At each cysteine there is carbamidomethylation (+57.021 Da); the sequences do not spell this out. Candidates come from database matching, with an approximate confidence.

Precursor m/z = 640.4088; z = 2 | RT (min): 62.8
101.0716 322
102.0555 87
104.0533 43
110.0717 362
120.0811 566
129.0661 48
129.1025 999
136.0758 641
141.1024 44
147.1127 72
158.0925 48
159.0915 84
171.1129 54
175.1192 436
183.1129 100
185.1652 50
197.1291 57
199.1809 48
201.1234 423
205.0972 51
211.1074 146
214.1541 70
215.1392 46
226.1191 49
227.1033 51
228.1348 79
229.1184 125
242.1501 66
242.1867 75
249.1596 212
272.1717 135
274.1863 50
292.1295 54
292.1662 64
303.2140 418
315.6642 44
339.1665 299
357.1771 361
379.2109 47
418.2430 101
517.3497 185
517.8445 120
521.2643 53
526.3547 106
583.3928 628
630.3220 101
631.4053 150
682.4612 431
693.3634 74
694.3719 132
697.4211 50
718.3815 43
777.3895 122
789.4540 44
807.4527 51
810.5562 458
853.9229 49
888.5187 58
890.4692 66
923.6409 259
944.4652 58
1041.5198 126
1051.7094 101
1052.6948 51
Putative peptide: EVQLKVPLVVR
Probability correct: 99%
Other contenders: none found
PTMs: none | Formula: C59H106N16O15 | Intensity explained: 46% | Cleavages seen: 7 of 10 | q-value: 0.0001 | Protein match: Succinate--CoA ligase [ADP-forming] subunit beta (sucC, Q1D6I9)
Fragment ions:
101.0716 322 immonium Q
102.0555 87 a1
104.0533 43 unknown
110.0717 362 unknown
120.0811 566 unknown
129.0661 48 unknown
129.1025 999 unknown
136.0758 641 unknown
141.1024 44 unknown
147.1127 72 unknown
158.0925 48 y1-NH3
159.0915 84 unknown
171.1129 54 unknown
175.1192 436 y1
183.1129 100 unknown
185.1652 50 unknown
197.1291 57 int VP
199.1809 48 unknown
201.1234 423 a2
205.0972 51 unknown
211.1074 146 b2-H2O
214.1541 70 int QL-CO
215.1392 46 unknown
226.1191 49 unknown
227.1033 51 unknown
228.1348 79 int VQ
229.1184 125 b2
242.1501 66 int QL
242.1867 75 int LK
249.1596 212 unknown
272.1717 135 unknown
274.1863 50 y2
292.1295 54 unknown
292.1662 64 unknown
303.2140 418 unknown
315.6642 44 unknown
339.1665 299 b3-H2O
357.1771 361 b3
379.2109 47 unknown
418.2430 101 unknown
517.3497 185 unknown
517.8445 120 y9-NH3^2
521.2643 53 unknown
526.3547 106 y9^2
583.3928 628 y5
630.3220 101 unknown
631.4053 150 p-H2O^2
682.4612 431 y6
693.3634 74 unknown
694.3719 132 unknown
697.4211 50 b6
718.3815 43 unknown
777.3895 122 unknown
789.4540 44 unknown
807.4527 51 unknown
810.5562 458 y7
853.9229 49 unknown
888.5187 58 unknown
890.4692 66 unknown
923.6409 259 y8
944.4652 58 unknown
1041.5198 126 unknown
1051.7094 101 unknown
1052.6948 51 unknown

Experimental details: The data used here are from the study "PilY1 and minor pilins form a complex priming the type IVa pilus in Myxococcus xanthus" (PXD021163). The sample originates from Myxococcus xanthus DK 1622. Recorded for this sample: strain: DK1622 derivative. Proteolysis was carried out with trypsin. The data come from Q Exactive.